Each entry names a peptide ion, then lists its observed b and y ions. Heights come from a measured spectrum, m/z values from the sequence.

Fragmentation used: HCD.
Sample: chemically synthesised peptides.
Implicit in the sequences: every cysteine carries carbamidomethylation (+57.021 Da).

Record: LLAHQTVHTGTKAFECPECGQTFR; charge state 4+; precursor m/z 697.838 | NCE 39
175.119 (42) "y1",
227.175 (30) "b2",
322.187 (26) "y2",
423.235 (25) "y3",
435.271 (10) "b4",
497.724 (9) "y8++",
551.294 (9) "y4",
563.330 (7) "b5",
580.315 (9) "b11++",
608.315 (58) "y5",
664.378 (14) "b6",
674.335 (5) "b18+++",
751.314 (13) "y12++",
763.446 (11) "b7",
768.346 (100) "y6",
897.388 (41) "y7",
994.441 (99) "y8",
1154.472 (17) "y9",
1283.514 (11) "y10",
1430.583 (10) "y11"

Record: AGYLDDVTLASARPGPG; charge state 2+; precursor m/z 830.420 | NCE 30
173.092 (13) "y2",
230.114 (4) "y3",
292.129 (43) "b3",
327.166 (21) "y4",
405.213 (8) "b4",
483.267 (14) "y5",
520.240 (11) "b5",
554.305 (18) "y6",
635.267 (11) "b6",
641.337 (56) "y7",
712.374 (71) "y8",
734.336 (6) "b7",
825.458 (41) "y9",
835.383 (4) "b8",
926.505 (100) "y10",
948.467 (2) "b9",
1019.504 (1) "b10",
1025.574 (21) "y11",
1140.601 (21) "y12",
1255.628 (37) "y13",
1333.675 (10) "b13",
1368.712 (6) "y14"

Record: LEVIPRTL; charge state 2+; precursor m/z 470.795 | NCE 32
132.102 (6) "y1",
233.150 (1) "y2",
243.134 (73) "b2",
300.197 (4) "y5++",
342.202 (2) "b3",
349.732 (2) "y6++",
486.303 (4) "y4",
599.388 (100) "y5",
698.456 (64) "y6",
809.488 (9) "b7",
827.499 (27) "y7"

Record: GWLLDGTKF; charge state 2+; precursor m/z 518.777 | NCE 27
166.086 (13) "y1",
244.108 (100) "b2",
294.181 (9) "y2",
357.192 (32) "b3",
395.229 (2) "y3",
397.226 (4) "y7++",
452.250 (16) "y4",
470.276 (3) "b4",
490.266 (1) "y8++",
567.277 (37) "y5",
585.303 (1) "b5",
680.361 (71) "y6",
743.372 (3) "b7",
793.445 (79) "y7",
871.467 (2) "b8"

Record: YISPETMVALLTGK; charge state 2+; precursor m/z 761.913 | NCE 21
204.134 (3) "y2",
277.155 (47) "b2",
305.182 (6) "y3",
364.187 (35) "b3",
418.266 (5) "y4",
531.350 (3) "y5",
580.323 (55) "y11++",
590.282 (1) "b5",
602.387 (5) "y6",
623.839 (100) "y12++",
680.381 (2) "y13++",
691.330 (1) "b6",
701.456 (5) "y7",
822.370 (1) "b7",
832.496 (4) "y8",
921.439 (1) "b8",
933.544 (5) "y9",
992.476 (1) "b9",
1062.586 (2) "y10",
1105.560 (2) "b10",
1159.639 (40) "y11",
1218.644 (1) "b11",
1246.671 (57) "y12"

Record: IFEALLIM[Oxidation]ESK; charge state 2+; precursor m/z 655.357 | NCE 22
147.113 (5) "y1",
234.145 (6) "y2",
261.160 (68) "b2",
363.187 (8) "y3",
390.202 (28) "b3",
461.239 (36) "b4",
510.223 (28) "y4",
525.281 (9) "y9++",
574.324 (37) "b5",
598.815 (17) "y10++",
623.307 (54) "y5",
687.408 (29) "b6",
736.391 (69) "y6",
800.492 (10) "b7",
849.475 (42) "y7",
920.512 (49) "y8",
947.527 (4) "b8",
1049.555 (100) "y9",
1076.570 (3) "b9",
1163.602 (4) "b10",
1196.623 (16) "y10"

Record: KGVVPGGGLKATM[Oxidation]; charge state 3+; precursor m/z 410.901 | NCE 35
166.053 (32) "y1",
186.124 (5) "b2",
241.160 (5) "b5++",
267.101 (11) "y2",
269.671 (7) "b6++",
285.192 (25) "b3",
290.162 (3) "y5++",
298.182 (3) "b7++",
318.673 (1) "y6++",
338.138 (4) "y3",
384.261 (100) "b4",
424.221 (10) "y9++",
466.233 (15) "y4",
538.335 (6) "b6",
579.317 (3) "y5",
595.356 (2) "b7",
636.339 (3) "y6",
652.378 (4) "b8",
693.360 (5) "y7",
750.381 (10) "y8",
765.462 (3) "b9"

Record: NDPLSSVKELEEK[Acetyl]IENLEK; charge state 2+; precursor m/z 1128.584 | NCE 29
147.113 (6) "y1",
230.077 (8) "b2",
276.155 (13) "y2",
327.130 (18) "b3",
389.239 (9) "y3",
440.214 (6) "b4",
503.282 (20) "y4",
527.246 (8) "b5",
632.325 (21) "y5",
713.346 (8) "b7",
745.409 (13) "y6",
756.383 (6) "b13++",
772.414 (2) "y12++",
841.441 (2) "b8",
865.465 (1) "y14++",
908.981 (8) "y15++",
915.515 (10) "y7",
965.523 (1) "y16++",
970.484 (9) "b9",
991.010 (9) "b17++",
1014.049 (100) "y17++",
1044.557 (12) "y8",
1055.531 (2) "b18++",
1071.562 (4) "y18++",
1083.568 (10) "b10",
1173.600 (13) "y9",
1212.611 (5) "b11",
1286.684 (13) "y10",
1415.726 (16) "y11",
1511.759 (5) "b13",
1543.821 (17) "y12",
1624.843 (4) "b14",
1642.890 (2) "y13",
1729.922 (5) "y14",
1816.954 (2) "y15"

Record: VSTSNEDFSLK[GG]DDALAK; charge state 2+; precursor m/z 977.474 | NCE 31
147.113 (23) "y1",
187.108 (15) "b2",
218.150 (45) "y2",
288.155 (2) "b3",
331.234 (22) "y3",
375.187 (2) "b4",
402.271 (30) "y4",
489.230 (5) "b5",
517.298 (32) "y5",
611.327 (5) "y10++",
618.273 (11) "b6",
632.325 (63) "y6",
668.841 (2) "y11++",
733.300 (11) "b7",
790.384 (13) "y13++",
833.900 (18) "y14++",
874.463 (62) "y7",
880.368 (5) "b8",
884.423 (21) "y15++",
927.939 (14) "y16++",
987.547 (39) "y8",
1074.579 (100) "y9",
1221.647 (56) "y10",
1322.622 (4) "b11",
1336.674 (53) "y11",
1465.717 (25) "y12",
1579.760 (13) "y13",
1666.792 (11) "y14"

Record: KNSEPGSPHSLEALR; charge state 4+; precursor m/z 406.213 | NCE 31
175.119 (58) "y1",
243.145 (15) "b2",
288.203 (13) "y2",
330.177 (29) "b3",
359.240 (32) "y3",
388.544 (19) "y11+++",
413.233 (54) "y7++",
459.220 (38) "b4",
461.759 (51) "y8++",
488.283 (30) "y4",
533.786 (22) "y10++",
582.312 (29) "y11++",
601.367 (22) "y5",
688.399 (100) "y6",
825.458 (27) "y7",
922.510 (14) "y8"

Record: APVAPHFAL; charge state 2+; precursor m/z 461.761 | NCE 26
132.102 (19) "y1",
169.097 (34) "b2",
203.139 (6) "y2",
268.166 (15) "b3",
287.161 (4) "b6++",
339.203 (7) "b4",
350.207 (4) "y3",
360.695 (33) "b7++",
377.716 (3) "y7++",
396.214 (15) "b8++",
426.242 (100) "y8++",
487.266 (12) "y4",
573.314 (8) "b6",
584.319 (39) "y5",
655.356 (41) "y6",
720.383 (6) "b7",
754.425 (42) "y7",
791.420 (6) "b8",
851.477 (8) "y8"

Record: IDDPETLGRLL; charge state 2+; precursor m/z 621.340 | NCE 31
132.102 (2) "y1",
229.118 (18) "b2",
245.186 (3) "y2",
344.145 (20) "b3",
401.287 (3) "y3",
449.771 (43) "y8++",
458.309 (39) "y4",
507.285 (4) "y9++",
570.241 (2) "b5",
571.393 (26) "y5",
671.288 (3) "b6",
672.440 (51) "y6",
801.483 (27) "y7",
898.536 (100) "y8",
997.495 (3) "b9",
1013.563 (25) "y9",
1110.579 (2) "b10",
1128.589 (25) "y10"